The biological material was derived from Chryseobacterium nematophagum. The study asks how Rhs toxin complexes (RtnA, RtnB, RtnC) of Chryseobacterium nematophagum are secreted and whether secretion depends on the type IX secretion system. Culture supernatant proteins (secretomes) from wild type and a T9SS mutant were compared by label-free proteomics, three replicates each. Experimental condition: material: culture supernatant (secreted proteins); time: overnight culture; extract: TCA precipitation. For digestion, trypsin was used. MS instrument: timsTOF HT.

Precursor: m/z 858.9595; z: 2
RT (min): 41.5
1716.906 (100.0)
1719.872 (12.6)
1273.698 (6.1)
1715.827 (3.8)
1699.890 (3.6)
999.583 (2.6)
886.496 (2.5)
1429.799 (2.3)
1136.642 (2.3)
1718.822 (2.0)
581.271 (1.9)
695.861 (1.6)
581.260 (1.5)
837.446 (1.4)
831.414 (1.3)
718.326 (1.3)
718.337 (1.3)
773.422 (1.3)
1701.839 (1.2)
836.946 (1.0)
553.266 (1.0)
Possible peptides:
1. TGEGVHHLLEQIVER (confidence 0.90)
Elemental formula: C74H121N23O24
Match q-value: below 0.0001
Protein: Elongation factor 4 (lepA, A0A3M7LFE7)
Residues: 164-178
Measured neutral mass: 1715.904 Da
Order taken from the database: T1-E3, G4-V5, E10-R15
Peak identities:
1716.906 parent
1273.698 y10
999.583 y8
886.496 y7
1429.799 y12
1136.642 y9
581.271 b6
831.414 b8
718.326 b7
773.422 y6